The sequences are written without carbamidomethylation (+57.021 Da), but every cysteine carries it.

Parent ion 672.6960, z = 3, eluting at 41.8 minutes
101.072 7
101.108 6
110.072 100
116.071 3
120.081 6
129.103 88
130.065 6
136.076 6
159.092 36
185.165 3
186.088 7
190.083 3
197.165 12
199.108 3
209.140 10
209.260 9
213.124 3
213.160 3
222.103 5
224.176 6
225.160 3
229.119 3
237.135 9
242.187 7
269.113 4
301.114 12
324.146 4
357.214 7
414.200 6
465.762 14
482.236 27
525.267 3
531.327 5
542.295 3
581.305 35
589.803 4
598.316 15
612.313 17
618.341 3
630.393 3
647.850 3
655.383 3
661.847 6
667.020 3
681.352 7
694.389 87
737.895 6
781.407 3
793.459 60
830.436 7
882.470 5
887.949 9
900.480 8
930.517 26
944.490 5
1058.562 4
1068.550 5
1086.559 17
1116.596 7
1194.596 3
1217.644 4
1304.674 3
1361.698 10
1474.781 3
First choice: KLDGQLGSTWHVIVGRSY
Reliability: 0.99
PTMs: none
Elemental formula: C91H142N26O26
Mass error: +3.6 ppm
Explained intensity: 78%
Backbone bonds with an ion: 14 of 17
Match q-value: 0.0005
Observed mass: 2015.066 Da
Specificity: one end was not made by the enzyme
Peak annotations:
m/z 269.113: y2
m/z 482.236: y4
m/z 581.305: y5
m/z 694.389: y6
m/z 793.459: y7
m/z 930.517: y8
m/z 465.762: y8++
m/z 1116.596: y9
m/z 1217.644: y10
m/z 1304.674: y11
m/z 1361.698: y12
m/z 681.352: y12++
m/z 1474.781: y13
m/z 737.895: y13++
m/z 830.436: y15++
m/z 887.949: y16++
m/z 944.490: y17++
m/z 242.187: b2
m/z 357.214: b3
m/z 542.295: b5
m/z 655.383: b6
m/z 900.480: b9
m/z 1086.559: b10
m/z 612.313: b11++
m/z 661.847: b12++
m/z 224.176: b2-H2O
m/z 225.160: b2-NH3
m/z 199.108: b4-NH3++
m/z 525.267: b5-NH3
m/z 882.470: b9-H2O
m/z 1068.550: b10-H2O
m/z 101.108: a1
m/z 1058.562: a10
m/z 667.020: p-NH3+++
m/z 185.165: VI-CO internal
m/z 186.088: GQ internal
m/z 209.140: HV-CO internal
m/z 213.160: VI internal
m/z 229.119: LD internal
m/z 237.135: HV internal
m/z 301.114: DGQ internal
m/z 324.146: WH internal
m/z 414.200: LDGQ internal
m/z 101.072: imm Q
m/z 110.072: imm H
m/z 136.076: imm Y
m/z 159.092: imm W

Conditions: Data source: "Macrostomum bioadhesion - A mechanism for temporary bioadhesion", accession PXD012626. This sample is of Macrostomum lignano origin. Proteolysis was carried out with Lys-N. Run on Q Exactive, fragmented with HCD.